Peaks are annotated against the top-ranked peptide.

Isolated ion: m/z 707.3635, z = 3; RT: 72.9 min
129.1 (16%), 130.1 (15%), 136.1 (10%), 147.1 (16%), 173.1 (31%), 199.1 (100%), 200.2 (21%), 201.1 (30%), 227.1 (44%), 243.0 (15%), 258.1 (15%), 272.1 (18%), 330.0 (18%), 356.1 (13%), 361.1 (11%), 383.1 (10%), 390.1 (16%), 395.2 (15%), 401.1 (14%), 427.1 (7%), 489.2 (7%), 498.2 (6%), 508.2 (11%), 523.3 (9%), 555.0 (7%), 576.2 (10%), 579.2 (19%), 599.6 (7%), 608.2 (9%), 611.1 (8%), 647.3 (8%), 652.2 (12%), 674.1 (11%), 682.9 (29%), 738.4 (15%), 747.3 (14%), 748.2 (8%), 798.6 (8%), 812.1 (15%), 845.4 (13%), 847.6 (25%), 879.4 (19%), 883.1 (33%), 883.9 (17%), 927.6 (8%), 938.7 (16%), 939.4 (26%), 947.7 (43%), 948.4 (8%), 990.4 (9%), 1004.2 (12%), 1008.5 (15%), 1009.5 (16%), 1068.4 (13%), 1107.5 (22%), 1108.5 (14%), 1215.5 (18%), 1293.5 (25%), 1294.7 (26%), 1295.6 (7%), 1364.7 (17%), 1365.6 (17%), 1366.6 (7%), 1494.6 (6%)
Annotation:
y1: 147.1
y3: 395.2
y4: 523.3
y5: 652.2
y6++: 383.1
y7: 879.4
y8: 1008.5
y9: 1107.5
y11: 1293.5
y11++: 647.3
y12: 1364.7
y12++: 682.9
y14++: 812.1
y15++: 847.6
y16++: 883.1
y17++: 947.7
y18++: 1004.2
b2: 227.1
b3: 356.1
b4: 427.1
b5: 498.2
y1-H2O: 129.1
y8-H2O: 990.4
a2: 199.1
y13-H2O++ or b7-H2O: 738.4
y13++ or y6-H2O: 747.3
y9 isotope: 1108.5
y12 isotope: 1365.6
Peptide matches: {"LLEAAEEAGEVENIEKFTK": "firm"}
Mass error: +0.1 ppm; Share of listed intensity explained: 54%; Cleavages seen: 15 of 18; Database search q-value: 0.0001; Taxon: Xenopus laevis; Neutral mass: 2119.069 Da

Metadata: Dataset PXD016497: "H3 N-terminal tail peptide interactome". This sample is of Xenopus laevis origin. The sample: material: egg extract; extract: biotinylated H3.3 N-terminal tail peptide pull-down, streptavidin beads. The enzyme used for digestion was trypsin. Fragmentation by HCD; spectra measured on Orbitrap Fusion. The fragment scans are low resolution (about ±0.5 m/z).